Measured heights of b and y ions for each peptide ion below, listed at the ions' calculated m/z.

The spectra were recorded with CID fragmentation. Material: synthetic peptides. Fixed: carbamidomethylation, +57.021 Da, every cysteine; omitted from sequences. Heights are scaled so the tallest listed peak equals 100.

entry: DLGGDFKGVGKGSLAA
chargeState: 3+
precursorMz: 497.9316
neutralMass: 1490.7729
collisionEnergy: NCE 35
peak_list:
- [161.092, 1, "y2"]
- [229.118, 14, "b2"]
- [274.176, 1, "y3"]
- [286.140, 2, "b3"]
- [302.177, 1, "y7 2+"]
- [343.161, 1, "b4"]
- [351.711, 1, "y8 2+"]
- [361.208, 1, "y4"]
- [367.179, 1, "b7 2+"]
- [380.222, 1, "y9 2+"]
- [395.690, 1, "b8 2+"]
- [418.230, 1, "y5"]
- [444.269, 1, "y10 2+"]
- [445.224, 4, "b9 2+"]
- [458.188, 2, "b5"]
- [517.803, 3, "y11 2+"]
- [537.783, 1, "b11 2+"]
- [546.325, 1, "y6"]
- [566.293, 1, "b12 2+"]
- [575.317, 1, "y12 2+"]
- [603.346, 13, "y7"]
- [603.828, 13, "y13 2+"]
- [605.257, 1, "b6"]
- [609.809, 1, "b13 2+"]
- [632.338, 100, "y14 2+"]
- [666.351, 12, "b14 2+"]
- [701.870, 54, "b15 2+"]
- [702.414, 54, "y8"]
- [733.352, 1, "b7"]
- [759.436, 1, "y9"]
- [790.373, 2, "b8"]
- [887.531, 1, "y10"]
- [889.441, 2, "b9"]
- [946.463, 1, "b10"]
- [1074.558, 1, "b11"]
- [1149.626, 1, "y12"]
- [1218.611, 1, "b13"]

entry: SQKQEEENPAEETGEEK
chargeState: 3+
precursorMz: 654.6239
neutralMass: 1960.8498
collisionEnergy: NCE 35
peak_list:
- [216.098, 5, "b2"]
- [231.613, 1, "y4 2+"]
- [276.155, 6, "y2"]
- [282.137, 1, "y5 2+"]
- [301.151, 1, "b5 2+"]
- [344.193, 2, "b3"]
- [346.659, 1, "y6 2+"]
- [365.672, 2, "b6 2+"]
- [405.198, 4, "y3"]
- [411.180, 1, "y7 2+"]
- [430.193, 7, "b7 2+"]
- [446.698, 1, "y8 2+"]
- [462.219, 24, "y4"]
- [472.251, 3, "b4"]
- [487.215, 36, "b8 2+"]
- [495.225, 100, "y9 2+"]
- [535.741, 9, "b9 2+"]
- [552.246, 29, "y10 2+"]
- [563.267, 35, "y5"]
- [571.260, 28, "b10 2+"]
- [601.294, 10, "b5"]
- [616.768, 3, "y11 2+"]
- [635.781, 37, "b11 2+"]
- [681.289, 4, "y12 2+"]
- [692.310, 46, "y6"]
- [700.302, 14, "b12 2+"]
- [730.337, 8, "b6"]
- [750.826, 13, "b13 2+"]
- [779.337, 3, "b14 2+"]
- [809.839, 6, "y14 2+"]
- [821.352, 84, "y7"]
- [859.379, 19, "b7"]
- [873.887, 34, "y15 2+"]
- [892.389, 21, "y8"]
- [973.422, 45, "b8"]
- [989.442, 55, "y9"]
- [1070.475, 1, "b9"]
- [1103.485, 5, "y10"]
- [1141.512, 2, "b10"]
- [1232.528, 1, "y11"]
- [1270.555, 1, "b11"]
- [1361.570, 1, "y12"]
- [1399.597, 1, "b12"]

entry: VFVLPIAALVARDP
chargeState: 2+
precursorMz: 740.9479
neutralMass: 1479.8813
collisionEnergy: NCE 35
peak_list:
- [231.098, 6, "y2"]
- [247.144, 16, "b2"]
- [346.213, 29, "b3"]
- [371.216, 1, "y7 2+"]
- [387.199, 13, "y3"]
- [458.236, 18, "y4"]
- [459.297, 25, "b4"]
- [463.277, 1, "y9 2+"]
- [511.803, 11, "y10 2+"]
- [556.349, 26, "b5"]
- [557.304, 22, "y5"]
- [568.345, 7, "y11 2+"]
- [617.880, 1, "y12 2+"]
- [625.903, 8, "b12 2+"]
- [669.433, 5, "b6"]
- [670.388, 12, "y6"]
- [683.416, 29, "b13 2+"]
- [691.414, 2, "y13 2+"]
- [740.471, 1, "b7"]
- [741.425, 1, "y7"]
- [811.508, 9, "b8"]
- [812.462, 11, "y8"]
- [924.592, 13, "b9"]
- [925.547, 83, "y9"]
- [1022.599, 100, "y10"]
- [1023.660, 61, "b10"]
- [1094.697, 13, "b11"]
- [1135.683, 12, "y11"]
- [1234.752, 7, "y12"]
- [1250.798, 36, "b12"]
- [1365.825, 20, "b13"]
- [1381.820, 1, "y13"]

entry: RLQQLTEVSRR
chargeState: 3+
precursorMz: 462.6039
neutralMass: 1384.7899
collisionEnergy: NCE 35
peak_list:
- [166.114, 2, "y2 2+"]
- [175.119, 40, "y1"]
- [199.629, 2, "b3 2+"]
- [209.630, 6, "y3 2+"]
- [259.164, 81, "y4 2+"]
- [263.658, 7, "b4 2+"]
- [270.192, 13, "b2"]
- [320.200, 4, "b5 2+"]
- [323.685, 12, "y5 2+"]
- [331.220, 6, "y2"]
- [370.724, 32, "b6 2+"]
- [374.209, 19, "y6 2+"]
- [398.251, 39, "b3"]
- [418.252, 38, "y3"]
- [430.751, 16, "y7 2+"]
- [435.246, 3, "b7 2+"]
- [484.780, 1, "b8 2+"]
- [494.780, 6, "y8 2+"]
- [517.320, 21, "y4"]
- [526.310, 85, "b4"]
- [528.296, 5, "b9 2+"]
- [558.810, 27, "y9 2+"]
- [606.346, 64, "b10 2+"]
- [615.352, 100, "y10 2+"]
- [639.394, 33, "b5"]
- [646.363, 16, "y5"]
- [740.441, 12, "b6"]
- [747.411, 10, "y6"]
- [860.495, 1, "y7"]
- [869.484, 39, "b7"]
- [968.552, 5, "b8"]
- [1055.584, 4, "b9"]
- [1229.696, 1, "y10"]

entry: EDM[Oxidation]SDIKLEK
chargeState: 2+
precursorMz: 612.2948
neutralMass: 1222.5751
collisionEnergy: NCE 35
peak_list:
- [245.077, 2, "b2"]
- [276.155, 10, "y2"]
- [315.713, 1, "y5 2+"]
- [373.226, 1, "y6 2+"]
- [389.239, 21, "y3"]
- [392.112, 5, "b3"]
- [416.742, 1, "y7 2+"]
- [479.144, 2, "b4"]
- [490.260, 100, "y8 2+"]
- [517.334, 25, "y4"]
- [539.242, 4, "b9 2+"]
- [547.774, 30, "y9 2+"]
- [594.171, 28, "b5"]
- [630.419, 40, "y5"]
- [707.255, 8, "b6"]
- [745.445, 14, "y6"]
- [832.477, 30, "y7"]
- [835.350, 2, "b7"]
- [948.434, 8, "b8"]
- [979.513, 6, "y8"]
- [1077.477, 19, "b9"]
- [1094.540, 1, "y9"]

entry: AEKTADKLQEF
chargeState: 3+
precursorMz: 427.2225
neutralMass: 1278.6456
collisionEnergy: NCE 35
peak_list:
- [165.095, 1, "b3 2+"]
- [166.086, 43, "y1"]
- [201.087, 10, "b2"]
- [251.137, 3, "b5 2+"]
- [295.129, 7, "y2"]
- [308.650, 4, "b6 2+"]
- [329.182, 3, "b3"]
- [332.687, 1, "y5 2+"]
- [372.698, 17, "b7 2+"]
- [390.200, 5, "y6 2+"]
- [423.187, 1, "y3"]
- [429.240, 1, "b8 2+"]
- [430.230, 1, "b4"]
- [476.243, 4, "y8 2+"]
- [493.269, 23, "b9 2+"]
- [501.267, 7, "b5"]
- [536.271, 4, "y4"]
- [540.290, 49, "y9 2+"]
- [557.791, 100, "b10 2+"]
- [604.812, 6, "y10 2+"]
- [616.294, 4, "b6"]
- [664.366, 3, "y5"]
- [744.389, 1, "b7"]
- [779.393, 1, "y6"]
- [850.430, 1, "y7"]
- [857.473, 1, "b8"]
- [951.478, 1, "y8"]
- [985.531, 1, "b9"]

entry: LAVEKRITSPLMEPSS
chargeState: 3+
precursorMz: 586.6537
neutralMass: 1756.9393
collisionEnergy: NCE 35
peak_list:
- [185.128, 1, "b2"]
- [193.082, 1, "y2"]
- [284.197, 1, "b3"]
- [290.135, 9, "y3"]
- [349.221, 1, "b6 2+"]
- [405.763, 1, "b7 2+"]
- [413.239, 1, "b4"]
- [419.177, 3, "y4"]
- [456.287, 1, "b8 2+"]
- [499.803, 1, "b9 2+"]
- [541.334, 1, "b5"]
- [548.330, 1, "b10 2+"]
- [550.218, 1, "y5"]
- [604.872, 3, "b11 2+"]
- [609.313, 1, "y11 2+"]
- [663.302, 1, "y6"]
- [670.392, 17, "b12 2+"]
- [673.361, 1, "y12 2+"]
- [697.436, 1, "b6"]
- [734.913, 100, "b13 2+"]
- [737.882, 1, "y13 2+"]
- [760.355, 1, "y7"]
- [783.440, 2, "b14 2+"]
- [787.416, 1, "y14 2+"]
- [810.520, 1, "b7"]
- [822.935, 1, "y15 2+"]
- [826.956, 30, "b15 2+"]
- [847.387, 1, "y8"]
- [911.567, 1, "b8"]
- [948.434, 1, "y9"]
- [998.599, 1, "b9"]
- [1061.518, 1, "y10"]

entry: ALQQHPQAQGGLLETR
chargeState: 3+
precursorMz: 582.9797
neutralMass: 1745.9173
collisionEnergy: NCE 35
peak_list:
- [175.119, 1, "y1"]
- [185.128, 10, "b2"]
- [203.108, 1, "y3 2+"]
- [259.650, 2, "y4 2+"]
- [276.167, 14, "y2"]
- [289.656, 1, "b5 2+"]
- [313.187, 7, "b3"]
- [316.192, 2, "y5 2+"]
- [338.182, 1, "b6 2+"]
- [344.703, 1, "y6 2+"]
- [373.214, 2, "y7 2+"]
- [402.212, 3, "b7 2+"]
- [405.209, 30, "y3"]
- [437.243, 4, "y8 2+"]
- [437.730, 13, "b8 2+"]
- [441.246, 3, "b4"]
- [472.762, 7, "y9 2+"]
- [501.759, 44, "b9 2+"]
- [518.293, 44, "y4"]
- [530.270, 17, "b10 2+"]
- [536.791, 1, "y10 2+"]
- [558.781, 24, "b11 2+"]
- [578.305, 1, "b5"]
- [615.323, 21, "b12 2+"]
- [631.377, 11, "y5"]
- [653.847, 32, "y12 2+"]
- [671.865, 20, "b13 2+"]
- [675.357, 1, "b6"]
- [688.399, 21, "y6"]
- [717.876, 60, "y13 2+"]
- [736.386, 10, "b14 2+"]
- [745.420, 67, "y7"]
- [781.905, 100, "y14 2+"]
- [786.910, 2, "b15 2+"]
- [803.416, 7, "b7"]
- [838.447, 2, "y15 2+"]
- [873.479, 9, "y8"]
- [874.453, 12, "b8"]
- [944.516, 7, "y9"]
- [1002.512, 3, "b9"]
- [1059.533, 1, "b10"]
- [1072.575, 1, "y10"]
- [1116.554, 2, "b11"]
- [1169.627, 2, "y11"]
- [1229.639, 1, "b12"]
- [1306.686, 1, "y12"]

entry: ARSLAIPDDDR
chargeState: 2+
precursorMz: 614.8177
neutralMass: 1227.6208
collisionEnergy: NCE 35
peak_list:
- [175.119, 6, "y1"]
- [228.146, 3, "b2"]
- [250.153, 1, "b5 2+"]
- [290.146, 58, "y2"]
- [309.130, 1, "y5 2+"]
- [315.178, 1, "b3"]
- [355.221, 1, "b7 2+"]
- [401.190, 1, "y7 2+"]
- [405.173, 22, "y3"]
- [428.262, 2, "b4"]
- [470.248, 1, "b9 2+"]
- [499.299, 4, "b5"]
- [501.249, 2, "y9 2+"]
- [520.200, 1, "y4"]
- [579.299, 3, "y10 2+"]
- [617.253, 1, "y5"]
- [709.436, 1, "b7"]
- [730.337, 3, "y6"]
- [801.374, 3, "y7"]
- [824.462, 35, "b8"]
- [914.458, 3, "y8"]
- [939.489, 100, "b9"]
- [1001.490, 9, "y9"]
- [1054.516, 23, "b10"]

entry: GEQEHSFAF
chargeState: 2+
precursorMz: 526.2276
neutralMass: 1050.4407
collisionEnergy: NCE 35
peak_list:
- [166.086, 34, "y1"]
- [187.071, 3, "b2"]
- [237.123, 22, "y2"]
- [291.119, 1, "b5 2+"]
- [315.130, 1, "b3"]
- [369.166, 1, "y6 2+"]
- [384.192, 1, "y3"]
- [408.170, 1, "b7 2+"]
- [433.196, 11, "y7 2+"]
- [443.688, 36, "b8 2+"]
- [444.173, 19, "b4"]
- [471.224, 3, "y4"]
- [497.717, 12, "y8 2+"]
- [581.231, 5, "b5"]
- [608.283, 3, "y5"]
- [668.263, 2, "b6"]
- [737.325, 4, "y6"]
- [815.332, 38, "b7"]
- [865.384, 7, "y7"]
- [886.369, 100, "b8"]

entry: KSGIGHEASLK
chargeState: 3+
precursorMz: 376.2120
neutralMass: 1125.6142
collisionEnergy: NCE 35
peak_list:
- [137.081, 1, "b3 2+"]
- [147.113, 8, "y1"]
- [174.118, 1, "y3 2+"]
- [216.134, 2, "b2"]
- [222.134, 1, "b5 2+"]
- [260.197, 3, "y2"]
- [273.156, 15, "b3"]
- [274.158, 3, "y5 2+"]
- [290.664, 12, "b6 2+"]
- [342.687, 7, "y6 2+"]
- [347.229, 8, "y3"]
- [355.185, 22, "b7 2+"]
- [386.240, 1, "b4"]
- [390.704, 4, "b8 2+"]
- [418.266, 33, "y4"]
- [427.740, 97, "y8 2+"]
- [434.220, 6, "b9 2+"]
- [443.261, 7, "b5"]
- [456.251, 26, "y9 2+"]
- [490.762, 19, "b10 2+"]
- [499.767, 100, "y10 2+"]
- [547.309, 18, "y5"]
- [580.320, 2, "b6"]
- [684.367, 2, "y6"]
- [709.363, 1, "b7"]
- [741.389, 5, "y7"]
- [780.400, 1, "b8"]
- [854.473, 1, "y8"]
- [867.432, 1, "b9"]